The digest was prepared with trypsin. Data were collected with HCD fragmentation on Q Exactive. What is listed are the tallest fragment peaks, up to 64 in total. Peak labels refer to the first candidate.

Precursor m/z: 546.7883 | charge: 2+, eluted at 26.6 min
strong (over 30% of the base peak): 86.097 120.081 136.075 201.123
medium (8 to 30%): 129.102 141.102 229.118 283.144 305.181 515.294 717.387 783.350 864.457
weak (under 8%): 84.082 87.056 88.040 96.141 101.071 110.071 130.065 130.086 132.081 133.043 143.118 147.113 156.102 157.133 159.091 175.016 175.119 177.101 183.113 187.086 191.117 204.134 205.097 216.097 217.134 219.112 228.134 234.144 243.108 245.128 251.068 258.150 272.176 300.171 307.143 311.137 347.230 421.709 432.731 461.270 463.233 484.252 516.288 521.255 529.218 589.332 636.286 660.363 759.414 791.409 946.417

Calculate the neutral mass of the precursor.
Subtract 1.00728 from the m/z and multiply the result by 2: 1091.562 Da.

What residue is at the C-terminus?
That is lysine (K).

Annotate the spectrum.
[(147.113, "y1+ +K"), (234.144, "y2+ +S"), (347.230, "y3+ +L"), (461.270, "y4+ +N"), (589.332, "y5+ +Q"), (660.363, "y6+ +A"), (717.387, "y7+ +G"), (864.457, "y8+ +F"), (432.731, "y8++"), (229.118, "b2+ +DL"), (129.102, "y1-H2O+"), (130.086, "y1-NH3+"), (88.040, "a1+"), (201.123, "a2+"), (177.101, "internal FG-CO"), (205.097, "internal FG"), (228.134, "internal NL"), (243.108, "internal QN"), (84.082, "immonium K-NH3"), (86.097, "immonium L/I"), (87.056, "immonium N"), (101.071, "immonium Q"), (120.081, "immonium F")]

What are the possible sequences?
DLFGAQNLSK, confident

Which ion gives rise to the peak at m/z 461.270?
m/z 461.270 = y4+; the last 4 residues (NLSK), charge 1+.

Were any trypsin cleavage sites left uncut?
Missed sites: 0.

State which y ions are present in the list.
y1, y2, y3, y4, y5, y6, y7 and y8.

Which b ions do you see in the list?
b2.